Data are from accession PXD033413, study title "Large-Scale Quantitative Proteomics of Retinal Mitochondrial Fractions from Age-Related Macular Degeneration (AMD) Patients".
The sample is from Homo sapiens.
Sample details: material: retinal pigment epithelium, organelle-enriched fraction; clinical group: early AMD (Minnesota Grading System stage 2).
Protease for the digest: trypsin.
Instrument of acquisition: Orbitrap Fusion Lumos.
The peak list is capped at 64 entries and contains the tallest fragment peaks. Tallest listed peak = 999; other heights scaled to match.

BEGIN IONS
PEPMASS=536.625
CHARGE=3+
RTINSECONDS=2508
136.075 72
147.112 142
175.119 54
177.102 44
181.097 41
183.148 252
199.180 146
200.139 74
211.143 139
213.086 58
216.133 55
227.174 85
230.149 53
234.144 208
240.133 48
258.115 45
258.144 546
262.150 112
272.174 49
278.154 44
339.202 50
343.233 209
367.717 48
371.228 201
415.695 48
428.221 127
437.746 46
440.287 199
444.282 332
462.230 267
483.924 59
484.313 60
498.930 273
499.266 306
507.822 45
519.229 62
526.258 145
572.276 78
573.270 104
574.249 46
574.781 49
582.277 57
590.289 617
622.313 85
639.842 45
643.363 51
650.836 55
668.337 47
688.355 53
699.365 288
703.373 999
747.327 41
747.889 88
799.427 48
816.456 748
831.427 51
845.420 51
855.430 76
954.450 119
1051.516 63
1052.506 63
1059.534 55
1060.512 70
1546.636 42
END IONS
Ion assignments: y1+ (147.112); y2+ (234.144); y4+ (444.282); y6+ (688.355); y9+ (1059.534); y11++ (650.836); y12++ (699.365); y13++ (747.889); y13+++ (498.930); b2+ (211.143); y2-H2O+ (216.133); b11-H2O++ (622.313); a2+ (183.148); y13+++ isotope (499.266)
Proposed peptides: {"IPPLQADK(cam)EDPISK": "uncertain, 45%", "IPPLQAD(cam)KEDPISK": "outside chance, 25%", "other": "outside chance, 30%"}